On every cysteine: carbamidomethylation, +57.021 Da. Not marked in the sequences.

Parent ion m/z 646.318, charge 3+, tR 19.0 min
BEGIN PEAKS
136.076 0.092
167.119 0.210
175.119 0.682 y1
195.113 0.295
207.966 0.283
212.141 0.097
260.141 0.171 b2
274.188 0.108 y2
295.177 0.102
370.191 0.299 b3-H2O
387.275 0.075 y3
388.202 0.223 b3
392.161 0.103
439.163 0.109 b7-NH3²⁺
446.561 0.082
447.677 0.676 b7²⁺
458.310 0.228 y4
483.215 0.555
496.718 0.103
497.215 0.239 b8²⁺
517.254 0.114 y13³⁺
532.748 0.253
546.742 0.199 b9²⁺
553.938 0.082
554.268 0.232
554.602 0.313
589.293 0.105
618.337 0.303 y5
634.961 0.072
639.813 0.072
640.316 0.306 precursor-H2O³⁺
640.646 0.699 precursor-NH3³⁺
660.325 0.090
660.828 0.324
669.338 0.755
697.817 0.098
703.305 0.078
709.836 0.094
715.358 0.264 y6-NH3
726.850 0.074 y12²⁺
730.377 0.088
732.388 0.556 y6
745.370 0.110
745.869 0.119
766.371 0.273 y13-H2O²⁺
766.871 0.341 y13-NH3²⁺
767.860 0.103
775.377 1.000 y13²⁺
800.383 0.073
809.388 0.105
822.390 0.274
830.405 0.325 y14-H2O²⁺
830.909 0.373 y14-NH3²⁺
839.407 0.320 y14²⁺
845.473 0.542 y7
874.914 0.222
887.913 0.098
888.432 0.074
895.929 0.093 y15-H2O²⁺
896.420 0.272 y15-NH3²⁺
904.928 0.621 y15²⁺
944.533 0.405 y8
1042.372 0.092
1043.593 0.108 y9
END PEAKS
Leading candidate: KMQPDQQVVINCAIVR and a calcium ion in place of two protons (+37.947 Da), position not fixed by the fragments
Probability: 0.90
From protein: Vasodilator-stimulated phosphoprotein (VASP, P50552); Protein positions: 53-68; Observed mass: 1935.932 Da

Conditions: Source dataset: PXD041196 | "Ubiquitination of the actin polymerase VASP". The sample originates from Homo sapiens. The sample was digested using trypsin. The instrument was Q Exactive HF, and the fragmentation method was HCD.